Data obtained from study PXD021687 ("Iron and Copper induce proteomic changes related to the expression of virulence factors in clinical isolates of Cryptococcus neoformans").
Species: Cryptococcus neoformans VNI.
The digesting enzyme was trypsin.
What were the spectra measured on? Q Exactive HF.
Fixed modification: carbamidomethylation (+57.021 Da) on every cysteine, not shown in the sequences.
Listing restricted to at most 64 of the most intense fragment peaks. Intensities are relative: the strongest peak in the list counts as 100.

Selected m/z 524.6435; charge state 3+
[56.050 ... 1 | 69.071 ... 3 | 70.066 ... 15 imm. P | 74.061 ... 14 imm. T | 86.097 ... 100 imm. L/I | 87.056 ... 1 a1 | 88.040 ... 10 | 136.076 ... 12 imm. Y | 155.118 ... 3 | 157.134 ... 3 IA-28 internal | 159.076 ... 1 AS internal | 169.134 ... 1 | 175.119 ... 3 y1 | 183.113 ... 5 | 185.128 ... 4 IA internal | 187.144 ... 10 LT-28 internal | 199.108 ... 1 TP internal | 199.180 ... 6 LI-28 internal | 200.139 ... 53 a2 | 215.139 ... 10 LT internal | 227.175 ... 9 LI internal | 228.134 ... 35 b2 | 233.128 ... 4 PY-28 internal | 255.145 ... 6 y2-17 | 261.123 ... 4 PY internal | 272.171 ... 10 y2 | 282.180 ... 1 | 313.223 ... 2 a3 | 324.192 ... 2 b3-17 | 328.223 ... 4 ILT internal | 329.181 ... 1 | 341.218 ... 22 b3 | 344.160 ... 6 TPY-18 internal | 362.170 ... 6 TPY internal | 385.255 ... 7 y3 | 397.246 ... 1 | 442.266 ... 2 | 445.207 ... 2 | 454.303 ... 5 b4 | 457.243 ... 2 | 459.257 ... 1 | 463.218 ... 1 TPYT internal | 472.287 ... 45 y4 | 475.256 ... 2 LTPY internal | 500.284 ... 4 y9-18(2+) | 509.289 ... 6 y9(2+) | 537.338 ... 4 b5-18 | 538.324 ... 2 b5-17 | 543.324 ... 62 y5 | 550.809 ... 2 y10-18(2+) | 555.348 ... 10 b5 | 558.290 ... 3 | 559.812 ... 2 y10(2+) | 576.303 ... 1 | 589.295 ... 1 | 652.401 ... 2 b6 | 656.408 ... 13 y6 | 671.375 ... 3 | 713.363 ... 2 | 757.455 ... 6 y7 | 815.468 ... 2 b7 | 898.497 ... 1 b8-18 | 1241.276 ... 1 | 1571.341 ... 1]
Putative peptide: NLILTPYTIASLPR 99%
Chemical formula: C73H122N18O20; Error: +0.2 ppm; Intensity explained: 92%; Backbone bonds with an ion: 12 of 13; Taxon: Cryptococcus neoformans; Neutral mass: 1570.909 Da; Order taken from the database: N1-L2